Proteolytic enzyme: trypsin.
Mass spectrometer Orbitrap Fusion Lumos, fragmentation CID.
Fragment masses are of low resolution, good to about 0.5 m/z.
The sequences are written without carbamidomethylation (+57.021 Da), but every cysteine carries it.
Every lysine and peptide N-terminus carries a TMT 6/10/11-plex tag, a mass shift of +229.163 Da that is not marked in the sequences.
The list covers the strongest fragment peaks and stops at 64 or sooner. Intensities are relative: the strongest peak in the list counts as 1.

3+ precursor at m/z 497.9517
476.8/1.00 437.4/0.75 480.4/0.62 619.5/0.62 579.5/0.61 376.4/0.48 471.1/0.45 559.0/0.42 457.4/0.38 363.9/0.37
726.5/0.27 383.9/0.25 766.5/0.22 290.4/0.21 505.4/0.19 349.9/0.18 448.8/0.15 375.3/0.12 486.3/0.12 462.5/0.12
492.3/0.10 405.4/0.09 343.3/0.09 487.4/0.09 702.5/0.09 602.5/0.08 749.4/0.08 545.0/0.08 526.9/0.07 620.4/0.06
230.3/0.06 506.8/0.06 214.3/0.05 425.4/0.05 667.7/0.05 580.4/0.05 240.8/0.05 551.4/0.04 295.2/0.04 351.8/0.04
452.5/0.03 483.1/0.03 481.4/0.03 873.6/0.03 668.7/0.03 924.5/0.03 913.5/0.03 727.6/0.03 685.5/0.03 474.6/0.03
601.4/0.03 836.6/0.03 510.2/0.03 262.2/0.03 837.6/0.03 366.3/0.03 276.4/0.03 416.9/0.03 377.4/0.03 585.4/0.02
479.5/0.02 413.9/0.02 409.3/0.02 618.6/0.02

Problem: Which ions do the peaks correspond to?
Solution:
- b2^2, 240.8
- b3^2, 290.4
- b1, 343.3
- b4^2, 363.9
- y1, 376.4
- y1 M+1, 377.4
- y4^2, 383.9
- b5^2, 437.4
- a2, 452.5
- y5^2, 457.4
- b2, 480.4
- b2 M+1, 481.4
- p-18^3, 492.3
- y2, 505.4
- a3, 551.4
- b7^2, 559.0
- b3, 579.5
- b3 M+1, 580.4
- y3-18, 601.4
- y3-17, 602.5
- y3, 619.5
- y3 M+1, 620.4
- b4, 726.5
- b4 M+1, 727.6
- y4, 766.5
- b5, 873.6
- y5, 913.5

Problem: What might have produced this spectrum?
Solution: IHVFM[+15.9949]NEK [confident, 99%]

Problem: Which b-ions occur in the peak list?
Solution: b1, b2, b3, b4, b5 and b7.

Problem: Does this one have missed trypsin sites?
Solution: No.

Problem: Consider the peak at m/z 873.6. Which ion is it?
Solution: You are looking at b5 at m/z 873.6, which corresponds to the first 5 residues (IHVFM), charge 1+.

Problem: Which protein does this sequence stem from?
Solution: WD repeat-containing protein 76 (WDR76, Q9H967), residues 617 to 624.